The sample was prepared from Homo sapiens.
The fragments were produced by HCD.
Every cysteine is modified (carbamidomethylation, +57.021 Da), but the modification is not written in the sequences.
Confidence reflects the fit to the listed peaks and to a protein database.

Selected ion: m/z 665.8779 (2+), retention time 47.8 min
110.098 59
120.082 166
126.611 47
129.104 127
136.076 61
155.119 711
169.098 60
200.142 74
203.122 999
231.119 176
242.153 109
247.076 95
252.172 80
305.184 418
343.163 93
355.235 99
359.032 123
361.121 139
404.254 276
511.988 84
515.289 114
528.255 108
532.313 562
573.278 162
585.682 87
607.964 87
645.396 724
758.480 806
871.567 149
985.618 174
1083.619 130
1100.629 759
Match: VMDNLLIQVTGK - 99%
Mods: none
Chemical formula: C58H103N15O18S
Theoretical neutral mass: 1329.7326 Da
Matched intensity: 78%
Protein match: tRNA wybutosine-synthesizing protein 5 (TYW5, A2RUC4)
Position in protein: 163-174
Species: Homo sapiens
Precursor neutral mass: 1329.741 Da
Order taken from the database: V1-M2, T10-K12
Assignments:
y(1)-H2O	129.10
a(2)	203.12
b(2)	231.12
internal IQ	242.15
internal MD	247.08
y(3)	305.18
internal DNL	343.16
internal LIQ	355.24
internal MDN	361.12
y(4)	404.25
y(5)-NH3	515.29
y(5)	532.31
b(5)	573.28
y(6)	645.40
y(7)	758.48
y(8)	871.57
y(9)	985.62
y(10)-NH3	1083.62
y(10)	1100.63